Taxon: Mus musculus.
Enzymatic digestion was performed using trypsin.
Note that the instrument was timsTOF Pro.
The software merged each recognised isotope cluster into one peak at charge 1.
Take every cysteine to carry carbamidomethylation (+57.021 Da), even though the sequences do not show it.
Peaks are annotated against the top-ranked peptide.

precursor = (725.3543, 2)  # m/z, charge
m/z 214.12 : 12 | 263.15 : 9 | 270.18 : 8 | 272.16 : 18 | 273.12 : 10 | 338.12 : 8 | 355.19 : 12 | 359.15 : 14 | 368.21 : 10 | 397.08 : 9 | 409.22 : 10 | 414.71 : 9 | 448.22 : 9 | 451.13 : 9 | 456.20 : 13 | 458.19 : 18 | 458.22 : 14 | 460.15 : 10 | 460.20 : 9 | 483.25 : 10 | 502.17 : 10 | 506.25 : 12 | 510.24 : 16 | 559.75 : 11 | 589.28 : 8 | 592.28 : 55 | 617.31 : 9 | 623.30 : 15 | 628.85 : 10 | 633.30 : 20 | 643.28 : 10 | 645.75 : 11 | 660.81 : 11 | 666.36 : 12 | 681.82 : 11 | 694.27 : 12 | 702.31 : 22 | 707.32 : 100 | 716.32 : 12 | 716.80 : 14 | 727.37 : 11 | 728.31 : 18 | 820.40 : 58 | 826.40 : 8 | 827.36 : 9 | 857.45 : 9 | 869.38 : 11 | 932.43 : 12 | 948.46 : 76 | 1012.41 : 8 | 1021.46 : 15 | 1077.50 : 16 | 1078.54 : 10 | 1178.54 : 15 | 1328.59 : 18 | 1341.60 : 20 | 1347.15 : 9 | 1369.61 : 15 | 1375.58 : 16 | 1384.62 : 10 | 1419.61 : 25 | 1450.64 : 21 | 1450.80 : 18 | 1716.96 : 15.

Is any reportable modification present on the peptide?
None to report.

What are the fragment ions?
592.28: y5, 707.32: y6 +D, 820.40: y7 +L, 948.46: y8 +Q, 1077.50: y9 +E, 1178.54: y10 +T, 272.16: b3 +GIT, 460.20: internal-TTEQ

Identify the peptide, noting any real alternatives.
GITTEQLDSLGCR
Match probability: 0.99

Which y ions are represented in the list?
y5, y6, y7, y8, y9 and y10.

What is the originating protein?
Queuine tRNA-ribosyltransferase catalytic subunit 1 (Qtrt1, Q9JMA2), residues 56 to 68.

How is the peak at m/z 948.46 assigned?
m/z 948.46 is assigned as y8, that is, the last 8 residues (QLDSLGCR), charge 1+.

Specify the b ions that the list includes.
b3.